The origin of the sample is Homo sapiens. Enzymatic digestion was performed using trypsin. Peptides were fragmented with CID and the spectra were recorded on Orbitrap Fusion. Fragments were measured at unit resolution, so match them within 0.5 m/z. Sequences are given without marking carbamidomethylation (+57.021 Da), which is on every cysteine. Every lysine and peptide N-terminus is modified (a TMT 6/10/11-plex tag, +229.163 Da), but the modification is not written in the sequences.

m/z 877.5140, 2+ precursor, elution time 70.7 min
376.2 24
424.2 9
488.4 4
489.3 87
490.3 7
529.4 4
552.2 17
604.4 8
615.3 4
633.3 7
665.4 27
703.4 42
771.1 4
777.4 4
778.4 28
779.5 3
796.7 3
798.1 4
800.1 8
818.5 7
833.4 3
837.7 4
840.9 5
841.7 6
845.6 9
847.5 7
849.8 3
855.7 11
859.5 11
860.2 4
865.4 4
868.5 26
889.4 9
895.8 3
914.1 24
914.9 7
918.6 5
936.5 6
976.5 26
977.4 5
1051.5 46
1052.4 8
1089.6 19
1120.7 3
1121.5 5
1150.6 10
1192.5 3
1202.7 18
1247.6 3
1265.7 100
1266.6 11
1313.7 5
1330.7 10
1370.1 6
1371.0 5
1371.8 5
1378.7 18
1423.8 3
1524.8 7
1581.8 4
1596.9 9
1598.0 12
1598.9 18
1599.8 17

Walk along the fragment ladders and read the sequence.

The precursor's neutral mass is 1753.013 Da, given m/z 877.5140 and charge 2+.

In the y series, reading runs from the C-terminus and begins at water plus a proton (19.018):
y1 376.2: +357.2 = K(+229.16)
y2 489.3: +113.1 = L/I
y3 604.4: +115.1 = D
y4 703.4: +99.0 = V
y5 818.5: +115.1 = D
y6 889.4: +70.9 = A
y7 976.5: +87.1 = S
y8 1089.6: +113.1 = L/I
y9 1202.7: +113.1 = L/I
y10 1330.7: +128.0 = Q
Difference between MH+ and the last y ion: 423.3 = possibly G + H, or P + P, after taking off the terminal +229.16 (order not shown)

b series read N-terminus first; origin at a proton (1.007):
b2 424.2: +423.2 = possibly G + H, or P + P, after taking off the terminal +229.16 (order not shown)
b3 552.2: +128.0 = Q
b4 665.4: +113.2 = L/I
b5 778.4: +113.0 = L/I
b6 865.4: +87.0 = S
b7 936.5: +71.1 = A
b8 1051.5: +115.0 = D
b9 1150.6: +99.1 = V
b10 1265.7: +115.1 = D
b11 1378.7: +113.0 = L/I
(MH+ - H2O) less the final b ion: 357.3 = K(+229.16)

Together the steps give [423.2 Da]QLLSADVDLK, with each open stretch written as its mass. Mass does not tell L from I, so L stands for either.

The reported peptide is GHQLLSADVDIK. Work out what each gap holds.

423.2 Da is (+229.16)-GH, whose residues add up to 423.243.
The whole peptide comes to 1753.014 Da, against 1753.013 measured.

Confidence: confident
Peak labels: 1265.7 = b10, 489.3 = y2, 1051.5 = b8, 703.4 = y4, 778.4 = b5, 665.4 = b4, 976.5 = y7, 868.5 = precursor-H2O++, 376.2 = y1, 1089.6 = y8, 1202.7 = y9, 1378.7 = b11, 552.2 = b3, 1266.6 = b10 M+1, 1330.7 = y10, 1150.6 = b9, 889.4 = y6, 424.2 = b2, 604.4 = y3, 1052.4 = b8 M+1, 818.5 = y5, 633.3 = b10++, 847.5 = b6-H2O, 490.3 = y2 M+1, 936.5 = b7, 977.4 = y7 M+1, 1313.7 = y10-NH3, 918.6 = b7-H2O, 865.4 = b6, 1247.6 = b10-H2O, 779.5 = b5 M+1